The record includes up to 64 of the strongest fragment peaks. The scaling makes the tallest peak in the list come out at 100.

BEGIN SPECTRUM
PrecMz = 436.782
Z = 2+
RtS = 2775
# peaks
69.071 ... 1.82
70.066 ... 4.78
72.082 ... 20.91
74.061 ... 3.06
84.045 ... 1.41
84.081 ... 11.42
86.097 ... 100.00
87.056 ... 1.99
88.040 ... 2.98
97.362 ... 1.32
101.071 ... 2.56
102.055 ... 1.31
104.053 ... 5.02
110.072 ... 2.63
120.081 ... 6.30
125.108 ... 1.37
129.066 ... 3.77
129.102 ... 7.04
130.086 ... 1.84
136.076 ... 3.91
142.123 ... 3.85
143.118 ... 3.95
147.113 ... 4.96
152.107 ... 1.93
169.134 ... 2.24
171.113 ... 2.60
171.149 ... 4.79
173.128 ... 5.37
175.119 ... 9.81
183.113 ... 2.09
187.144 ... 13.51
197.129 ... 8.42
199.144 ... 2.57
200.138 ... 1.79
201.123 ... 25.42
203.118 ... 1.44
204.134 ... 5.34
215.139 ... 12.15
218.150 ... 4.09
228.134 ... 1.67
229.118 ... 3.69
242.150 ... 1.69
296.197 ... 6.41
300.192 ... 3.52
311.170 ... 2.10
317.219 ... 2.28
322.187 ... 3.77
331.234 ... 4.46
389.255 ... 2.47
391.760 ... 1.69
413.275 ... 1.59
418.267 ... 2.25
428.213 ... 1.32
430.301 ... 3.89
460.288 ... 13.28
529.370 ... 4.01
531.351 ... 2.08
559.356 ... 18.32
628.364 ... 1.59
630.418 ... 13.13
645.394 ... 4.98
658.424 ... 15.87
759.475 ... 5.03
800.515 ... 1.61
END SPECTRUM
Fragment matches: y1 +R at 175.119, y3 +LT at 389.255, y4 +A at 460.288, y5 +V at 559.356, y6 +V at 658.424, y7 +T at 759.475, b2 +LT at 215.139, b4 +VV at 413.275, b2-H2O at 197.129, b3-H2O at 296.197, a2 at 187.144, int(VA-CO) at 143.118, int(VA) at 171.113, int(VV-CO) at 171.149, int(TV-CO) at 173.128, int(TV-H2O) at 183.113, int(VV) at 199.144, int(TV) at 201.123, int(TVV) at 300.192, immonium V at 72.082, immonium T at 74.061, immonium L/I at 86.097
Best candidate: LTVVALTR (almost certain, 99%)
Calculated mass: 871.5491 Da | Cleavages seen: 6 of 7 | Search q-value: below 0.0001 | Source protein: SRPBCC family protein (Pden_1810, A1B313) | Location: 93-100 | Protein's organism: Paracoccus denitrificans | Observed mass: 871.549 Da | Residues whose order the peaks leave open: L6-T7
Likely co-fragmented peptide: DLNLTIGK/2 at m/z 437.26, with y1 at 147.113, y2 at 204.134, b2 at 229.118, y3 at 317.219, y4 at 418.267, y5 at 531.351, y6 at 645.394

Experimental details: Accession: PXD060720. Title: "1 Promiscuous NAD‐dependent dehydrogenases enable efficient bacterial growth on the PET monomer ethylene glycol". The specimen is from Paracoccus denitrificans SD1. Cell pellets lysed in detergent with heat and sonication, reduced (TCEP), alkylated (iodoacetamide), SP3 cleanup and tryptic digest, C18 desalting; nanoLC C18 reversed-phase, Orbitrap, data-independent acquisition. Conditions of this sample: material: cells. Cleavage enzyme: trypsin. Data were collected with HCD fragmentation on Orbitrap Exploris 480.